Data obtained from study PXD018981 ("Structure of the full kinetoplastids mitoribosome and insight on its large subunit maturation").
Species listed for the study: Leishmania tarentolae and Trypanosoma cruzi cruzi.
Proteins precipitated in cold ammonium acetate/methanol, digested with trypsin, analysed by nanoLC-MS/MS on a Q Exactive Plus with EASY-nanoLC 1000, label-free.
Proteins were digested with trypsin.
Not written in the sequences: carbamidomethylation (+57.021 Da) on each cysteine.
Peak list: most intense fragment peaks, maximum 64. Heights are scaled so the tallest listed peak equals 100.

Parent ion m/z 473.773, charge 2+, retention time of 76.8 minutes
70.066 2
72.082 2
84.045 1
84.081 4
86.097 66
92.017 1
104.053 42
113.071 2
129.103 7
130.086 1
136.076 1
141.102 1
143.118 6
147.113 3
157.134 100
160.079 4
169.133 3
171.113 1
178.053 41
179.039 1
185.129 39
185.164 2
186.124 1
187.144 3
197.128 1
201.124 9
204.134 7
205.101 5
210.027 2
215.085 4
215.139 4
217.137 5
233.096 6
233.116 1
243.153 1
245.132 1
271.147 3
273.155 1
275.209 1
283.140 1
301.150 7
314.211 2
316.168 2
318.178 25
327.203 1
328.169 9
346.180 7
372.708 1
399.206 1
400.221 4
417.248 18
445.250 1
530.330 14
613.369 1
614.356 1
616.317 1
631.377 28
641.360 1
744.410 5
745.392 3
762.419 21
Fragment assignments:
ion	m/z
imm V	72.082
imm K-NH3	84.081
imm L/I	86.097
imm M	104.053
y1-H2O	129.103
y1-NH3	130.086
y1	147.113
a2	157.134
b2	185.129
y2-H2O	186.124
int(TL-CO)	187.144
int(TL-H2O)	197.128
y2	204.134
int(MT-CO)	205.101
int(MT-H2O)	215.085
int(TL)	215.139
int(LM-CO)	217.137
int(MT)	233.096
int(LM)	245.132
y3-NH3	301.150
b3	316.168
y3	318.178
int(LVN)	327.203
int(LMT-H2O)	328.169
int(LMT)	346.180
y7-H2O++	372.708
b4-H2O	399.206
y4-NH3	400.221
y4	417.248
int(MTLV)	445.250
y5	530.330
y6-H2O	613.369
y6-NH3	614.356
y6	631.377
y7-H2O	744.410
y7-NH3	745.392
y7	762.419
Hits:
1. ALMTLVNGK [99%]
Elemental formula: C41H75N11O12S; Backbone bonds with an ion: 7 of 8; Protein: Enoyl-CoA hydratase/isomerase domain-containing protein (LtaPh_3633800, A0A640KUU3); Neutral mass: 945.531 Da